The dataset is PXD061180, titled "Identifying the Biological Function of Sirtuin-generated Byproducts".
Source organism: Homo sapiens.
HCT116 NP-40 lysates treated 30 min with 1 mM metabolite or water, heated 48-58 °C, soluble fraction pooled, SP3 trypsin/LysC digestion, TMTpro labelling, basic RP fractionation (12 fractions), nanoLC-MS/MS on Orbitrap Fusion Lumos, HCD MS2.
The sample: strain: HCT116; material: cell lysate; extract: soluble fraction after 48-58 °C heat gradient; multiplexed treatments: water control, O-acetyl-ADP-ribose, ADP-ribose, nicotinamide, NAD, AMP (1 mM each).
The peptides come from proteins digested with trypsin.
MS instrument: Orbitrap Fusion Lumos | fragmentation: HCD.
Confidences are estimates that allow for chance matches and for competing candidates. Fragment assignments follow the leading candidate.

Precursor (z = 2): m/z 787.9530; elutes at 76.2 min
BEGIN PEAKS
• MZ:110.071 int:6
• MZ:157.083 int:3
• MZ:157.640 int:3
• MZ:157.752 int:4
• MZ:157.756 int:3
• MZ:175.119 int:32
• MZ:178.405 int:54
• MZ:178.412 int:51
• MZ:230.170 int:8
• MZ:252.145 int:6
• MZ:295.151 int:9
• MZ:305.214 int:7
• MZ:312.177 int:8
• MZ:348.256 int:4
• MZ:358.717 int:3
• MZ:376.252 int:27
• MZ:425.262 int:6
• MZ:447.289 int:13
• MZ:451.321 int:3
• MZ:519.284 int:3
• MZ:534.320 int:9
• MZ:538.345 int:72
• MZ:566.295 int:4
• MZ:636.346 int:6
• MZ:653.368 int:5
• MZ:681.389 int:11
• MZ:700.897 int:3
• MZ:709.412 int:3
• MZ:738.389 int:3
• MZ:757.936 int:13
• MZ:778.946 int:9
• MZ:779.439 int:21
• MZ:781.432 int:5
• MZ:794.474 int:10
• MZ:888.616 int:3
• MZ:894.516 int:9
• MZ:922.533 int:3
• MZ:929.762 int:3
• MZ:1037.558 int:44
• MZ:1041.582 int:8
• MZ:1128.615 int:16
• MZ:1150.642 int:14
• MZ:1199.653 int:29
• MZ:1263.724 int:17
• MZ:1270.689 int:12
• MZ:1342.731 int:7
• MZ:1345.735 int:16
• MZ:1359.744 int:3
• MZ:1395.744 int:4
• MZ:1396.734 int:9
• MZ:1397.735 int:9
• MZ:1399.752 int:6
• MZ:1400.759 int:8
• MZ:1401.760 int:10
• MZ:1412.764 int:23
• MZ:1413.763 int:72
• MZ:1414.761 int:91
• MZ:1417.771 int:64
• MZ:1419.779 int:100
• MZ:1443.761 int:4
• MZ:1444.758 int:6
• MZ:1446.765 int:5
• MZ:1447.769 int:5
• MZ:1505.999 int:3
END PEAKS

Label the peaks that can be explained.
y1 (175.119), y2 (312.177), y3 (425.262), y4 (538.345), y5 (653.368), y6 (781.432), y7 (894.516), y8 (1041.582), y9 (1128.615), y10 (1199.653), b1 (376.252), b2 (447.289), b3 (534.320), b4 (681.389), b5 (794.474), b6 (922.533), b7 (1037.558), b8 (1150.642), b9 (1263.724), b10 2+ (700.897), y2-NH3 (295.151), y5-NH3 (636.346), a1 (348.256), precursor-H2O 2+ (778.946), precursor-NH3 2+ (779.439), H immonium (110.071), intact tag (305.214)

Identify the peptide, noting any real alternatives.
(tmtpro)-AASFLQDLIHR [near certain]